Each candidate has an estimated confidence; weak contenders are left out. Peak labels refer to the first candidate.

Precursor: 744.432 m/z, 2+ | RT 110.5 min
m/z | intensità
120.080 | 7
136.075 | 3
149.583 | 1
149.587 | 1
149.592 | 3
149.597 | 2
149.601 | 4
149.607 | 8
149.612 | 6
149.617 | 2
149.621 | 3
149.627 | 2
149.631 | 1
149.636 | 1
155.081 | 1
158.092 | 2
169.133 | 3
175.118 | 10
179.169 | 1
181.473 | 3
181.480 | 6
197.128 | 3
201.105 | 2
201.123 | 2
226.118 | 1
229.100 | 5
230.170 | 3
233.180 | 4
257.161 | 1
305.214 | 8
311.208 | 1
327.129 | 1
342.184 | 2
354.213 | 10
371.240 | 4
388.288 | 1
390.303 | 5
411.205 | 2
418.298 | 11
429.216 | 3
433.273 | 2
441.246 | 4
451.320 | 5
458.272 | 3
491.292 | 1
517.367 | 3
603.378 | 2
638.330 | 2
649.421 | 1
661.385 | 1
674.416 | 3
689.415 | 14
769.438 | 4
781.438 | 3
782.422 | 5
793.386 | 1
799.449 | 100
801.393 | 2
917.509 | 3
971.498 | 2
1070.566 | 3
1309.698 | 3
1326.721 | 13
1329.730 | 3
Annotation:
mz,ion
175.12,y1
371.24,y3
458.27,y4
799.45,y7
971.50,y9
1070.57,y10
418.30,b1
517.37,b2
689.42,b4
917.51,b6
158.09,y1-17
257.16,y2-17
354.21,y3-17
441.25,y4-17
781.44,y7-18
782.42,y7-17
390.30,a1
169.13,internal-PV-28
197.13,internal-PV
201.11,internal-PM-28
201.12,internal-IS
229.10,internal-PM
342.18,internal-PMI
429.22,internal-PMIS
305.21,tag ion
Shortlist:
1. (tmtpro)-LVGDPMISPVR	99%
Bonds covered: 7 of 10; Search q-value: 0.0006; Protein match: D-aspartate oxidase (Ddo, Q922Z0); Residues: 190-200; Neutral mass: 1486.849 Da

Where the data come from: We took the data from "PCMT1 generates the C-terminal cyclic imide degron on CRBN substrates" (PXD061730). Species listed for the study: Homo sapiens and Mus musculus. Sample conditions: run type: fraction series; material: hippocampus; tmt channels: wild type and Crbn knockout mice (4 each); fraction: 14. Protein digestion was performed with trypsin. Mass spectrometer: Orbitrap Eclipse. Fragmentation method: HCD.